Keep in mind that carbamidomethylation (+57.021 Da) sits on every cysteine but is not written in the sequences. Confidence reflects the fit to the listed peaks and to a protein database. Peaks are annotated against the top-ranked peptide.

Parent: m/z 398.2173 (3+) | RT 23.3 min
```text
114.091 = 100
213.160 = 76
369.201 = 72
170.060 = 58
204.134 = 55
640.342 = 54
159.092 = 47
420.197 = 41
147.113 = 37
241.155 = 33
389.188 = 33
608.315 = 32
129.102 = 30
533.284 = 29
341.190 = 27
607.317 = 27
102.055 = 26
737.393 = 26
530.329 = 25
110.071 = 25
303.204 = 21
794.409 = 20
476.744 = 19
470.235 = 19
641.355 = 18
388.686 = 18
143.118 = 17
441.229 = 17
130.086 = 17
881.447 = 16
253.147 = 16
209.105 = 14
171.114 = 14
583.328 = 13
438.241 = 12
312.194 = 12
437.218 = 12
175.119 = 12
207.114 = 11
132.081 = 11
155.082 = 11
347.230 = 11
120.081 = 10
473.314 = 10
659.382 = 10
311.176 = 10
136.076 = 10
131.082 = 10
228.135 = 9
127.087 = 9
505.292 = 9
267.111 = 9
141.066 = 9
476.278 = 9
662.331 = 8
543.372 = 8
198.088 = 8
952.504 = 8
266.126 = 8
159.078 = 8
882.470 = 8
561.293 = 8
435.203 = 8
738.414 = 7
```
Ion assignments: [(147.113, "y_1+ +K"), (204.134, "y_2+ +G"), (341.190, "y_3+ +H"), (470.235, "y_4+ +E"), (640.342, "y_6+ +GL"), (737.393, "y_7+ +P"), (369.201, "y_7++"), (794.409, "y_8+ +G"), (881.447, "y_9+ +S"), (441.229, "y_9++"), (476.744, "y_10++ +A"), (241.155, "b_2+ +[Acetyl]-VV"), (312.194, "b_3+ +A"), (129.102, "y_1-H2O+"), (130.086, "y_1-NH3+"), (114.091, "a_1+"), (213.160, "a_2+"), (127.087, "int GP-CO"), (131.082, "int AS-CO"), (141.066, "int AS-H2O"), (143.118, "int VA-CO"), (155.082, "int GP"), (159.078, "int AS"), (171.114, "int VA"), (267.111, "int EH"), (437.218, "int GLEH"), (102.055, "imm(E)"), (110.071, "imm(H)")]
Rank 1: [Acetyl]-VVASGPGLEHGK (0.99)
Modified residues: acetylation on the N-terminus
Elemental formula: C52H85N15O17
Share of listed intensity explained: 57%
Bonds covered: 9 of 11
Source protein: Filamin-B (FLNB, O75369)
Location: 1136-1147
Protein's organism: Homo sapiens

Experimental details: The biological source of the sample is Homo sapiens. enzyme=trypsin. Method used for fragmentation: HCD.